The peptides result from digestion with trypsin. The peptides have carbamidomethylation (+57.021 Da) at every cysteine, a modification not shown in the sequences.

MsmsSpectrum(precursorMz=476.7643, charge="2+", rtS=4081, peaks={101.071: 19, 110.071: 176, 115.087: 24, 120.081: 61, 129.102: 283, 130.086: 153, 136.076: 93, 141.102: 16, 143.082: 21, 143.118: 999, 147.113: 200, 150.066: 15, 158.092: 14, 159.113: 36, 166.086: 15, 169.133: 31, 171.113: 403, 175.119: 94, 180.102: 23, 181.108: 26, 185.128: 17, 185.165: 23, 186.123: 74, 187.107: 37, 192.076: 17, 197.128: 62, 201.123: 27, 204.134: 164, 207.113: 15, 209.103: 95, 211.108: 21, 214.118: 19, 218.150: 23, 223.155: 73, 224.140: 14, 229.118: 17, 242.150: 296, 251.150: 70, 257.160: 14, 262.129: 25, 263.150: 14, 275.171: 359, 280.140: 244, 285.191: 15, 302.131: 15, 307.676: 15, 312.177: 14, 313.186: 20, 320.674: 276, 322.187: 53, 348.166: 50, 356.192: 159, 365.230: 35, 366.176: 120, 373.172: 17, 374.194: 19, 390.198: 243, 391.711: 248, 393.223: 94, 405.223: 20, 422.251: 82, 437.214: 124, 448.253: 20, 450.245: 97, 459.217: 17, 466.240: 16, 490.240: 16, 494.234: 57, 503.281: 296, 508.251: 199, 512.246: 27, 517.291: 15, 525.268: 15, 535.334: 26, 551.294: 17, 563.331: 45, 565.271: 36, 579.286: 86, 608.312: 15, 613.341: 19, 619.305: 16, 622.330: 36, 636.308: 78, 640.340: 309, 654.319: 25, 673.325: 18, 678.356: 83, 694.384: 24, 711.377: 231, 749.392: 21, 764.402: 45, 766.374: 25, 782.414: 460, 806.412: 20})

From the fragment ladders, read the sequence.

Precursor record: m/z 476.7643 | charge 2+ | neutral mass 951.514 Da.

Stepping through the y ions from the C-terminus, beginning from water plus a proton (19.018):
y1 147.113: +128.095 = K
y2 204.134: +57.021 = G
y3 275.171: +71.037 = A
y4 390.198: +115.027 = D
y5 503.281: +113.083 = L/I
y6 640.340: +137.059 = H
y7 711.377: +71.037 = A
y8 782.414: +71.037 = A
Step from the final y ion to the whole peptide (MH+): 170.11 = a gap that could be A + V, or G + L/I

The b series goes from the N-terminus, and its starting value is a proton (1.007):
b2 171.113: +170.106 = a gap that could be A + V, or G + L/I
b3 242.150: +71.037 = A
b4 313.186: +71.036 = A
b5 450.245: +137.059 = H
b6 563.331: +113.086 = L/I
b7 678.356: +115.025 = D
b8 749.392: +71.036 = A
b9 806.412: +57.020 = G
How far from the last b ion to MH+ minus water? 128.10 = K

Combined: <170.106>AAHLDAGK. These steps give only the mass of each gap. Mass does not tell L from I, so L stands for either.

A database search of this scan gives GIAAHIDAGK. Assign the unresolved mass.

GI weighs 170.106, for the gap of 170.106.
Calculated mass 951.514 Da; observed 951.514 Da.

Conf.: 99%
Annotation: 110.071 = Imm-H | 115.087 = internal-AA-CO | 129.102 = y1-H2O | 130.086 = y1-NH3 | 143.082 = internal-AA | 143.118 = a2 | 147.113 = y1 | 171.113 = b2 | 181.108 = internal-AH-CO | 185.128 = internal-IA | 186.123 = y2-H2O | 187.107 = y2-NH3 | 201.123 = internal-ID-CO | 204.134 = y2 | 209.103 = internal-AH | 223.155 = internal-HI-CO | 224.140 = b3-H2O | 229.118 = internal-ID | 242.150 = b3 | 251.150 = internal-HI | 257.160 = y3-H2O | 275.171 = y3 | 280.140 = internal-AAH | 285.191 = a4 | 313.186 = b4 | 320.674 = y6²⁺ | 322.187 = internal-AHI | 356.192 = y7²⁺ | 366.176 = internal-HID | 373.172 = y4-NH3 | 390.198 = y4 | 391.711 = y8²⁺ | 393.223 = internal-IAAH | 422.251 = a5 | 437.214 = internal-AHID | 448.253 = y9²⁺ | 450.245 = b5 | 503.281 = y5 | 535.334 = a6 | 563.331 = b6 | 622.330 = y6-H2O | 640.340 = y6 | 678.356 = b7 | 711.377 = y7 | 749.392 = b8 | 764.402 = y8-H2O | 782.414 = y8 | 806.412 = b9